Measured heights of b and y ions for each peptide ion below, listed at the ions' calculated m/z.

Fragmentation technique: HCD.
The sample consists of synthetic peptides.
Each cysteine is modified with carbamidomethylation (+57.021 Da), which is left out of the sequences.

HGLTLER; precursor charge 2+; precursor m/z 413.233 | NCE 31
[175.119,440] [y1]
[195.088,422] [b2]
[304.162,27] [y2]
[308.172,79] [b3]
[326.177,3] [b6^2]
[409.219,20] [b4]
[417.246,59] [y3]
[518.293,159] [y4]
[522.303,33] [b5]
[631.377,307] [y5]
[651.346,104] [b6]
[688.399,999] [y6]

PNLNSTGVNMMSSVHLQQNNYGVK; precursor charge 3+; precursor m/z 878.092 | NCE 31
[147.113,381] [y1]
[212.103,999] [b2]
[246.181,35] [y2]
[303.203,140] [y3]
[325.187,231] [b3]
[439.230,179] [b4]
[466.266,40] [y4]
[526.262,31] [b5]
[600.810,102] [y10^2]
[650.344,65] [y11^2]
[684.331,46] [b7]
[693.860,15] [y12^2]
[694.352,127] [y6]
[802.896,58] [y14^2]
[822.410,27] [y7]
[868.416,96] [y15^2]
[897.442,56] [b9]
[925.438,224] [y16^2]
[950.469,192] [y8]
[969.962,42] [b18^2]
[1003.483,291] [y18^2]
[1028.483,40] [b10]
[1054.007,64] [y19^2]
[1063.553,130] [y9]
[1097.523,71] [y20^2]
[1154.544,115] [y21^2]
[1200.612,250] [y10]
[1299.680,92] [y11]
[1386.712,88] [y12]
[1473.745,143] [y13]
[1604.785,12] [y14]

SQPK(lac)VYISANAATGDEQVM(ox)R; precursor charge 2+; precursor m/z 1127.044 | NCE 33
[175.119,358] [y1]
[216.098,321] [b2]
[513.267,246] [b4]
[549.281,87] [y4]
[612.335,273] [b5]
[678.324,213] [y5]
[775.398,152] [b6]
[850.372,203] [y7]
[951.420,324] [y8]
[1019.499,154] [y18^2]
[1022.457,351] [y9]
[1093.494,344] [y10]
[1207.537,303] [y11]
[1278.574,428] [y12]
[1365.606,999] [y13]
[1478.690,316] [y14]
[1641.754,654] [y15]
[1740.822,129] [y16]

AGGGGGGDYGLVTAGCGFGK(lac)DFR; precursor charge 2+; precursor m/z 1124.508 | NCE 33
[129.066,25] [b2]
[175.119,454] [y1]
[186.087,51] [b3]
[243.109,32] [b4]
[300.130,55] [b5]
[322.187,999] [y2]
[357.152,35] [b6]
[437.214,83] [y3]
[529.200,168] [b8]
[692.263,61] [b9]
[694.352,220] [y5]
[749.285,101] [b10]
[841.420,86] [y6]
[862.369,114] [b11]
[898.442,236] [y7]
[961.437,44] [b12]
[1115.494,188] [y9]
[1556.753,235] [y14]
[1891.864,52] [y17]